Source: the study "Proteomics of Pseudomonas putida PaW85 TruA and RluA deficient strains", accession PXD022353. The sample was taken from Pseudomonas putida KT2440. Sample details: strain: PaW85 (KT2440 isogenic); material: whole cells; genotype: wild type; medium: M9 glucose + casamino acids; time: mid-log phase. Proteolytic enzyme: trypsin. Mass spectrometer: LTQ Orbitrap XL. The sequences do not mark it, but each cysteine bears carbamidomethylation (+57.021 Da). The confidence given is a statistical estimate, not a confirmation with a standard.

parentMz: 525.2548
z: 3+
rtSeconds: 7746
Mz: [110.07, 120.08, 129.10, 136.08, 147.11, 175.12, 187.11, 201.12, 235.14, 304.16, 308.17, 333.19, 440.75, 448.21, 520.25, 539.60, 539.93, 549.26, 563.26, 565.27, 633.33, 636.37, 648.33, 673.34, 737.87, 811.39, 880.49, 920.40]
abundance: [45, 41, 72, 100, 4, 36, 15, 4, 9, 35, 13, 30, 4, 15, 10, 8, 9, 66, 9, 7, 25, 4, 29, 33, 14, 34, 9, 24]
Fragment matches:
136.08 imm. Y
175.12 y1
201.12 int VT
333.19 y3
448.21 y4
549.26 y5
648.33 y6
811.39 y7
Peptide call: YSNDAVIYVTDASR [0.90]
Mods: none
Molecular formula: C68H104N18O25
Calculated mass: 1572.7420 Da
Matched intensity: 45%
Bonds covered: 6 of 13
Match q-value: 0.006
From protein: Methionine synthase (metH, Q88KB5)
Position in protein: 852-865
Species: Pseudomonas putida
Measured neutral mass: 1572.743 Da
Residues the ladder does not order: Y1-I7, A12-S13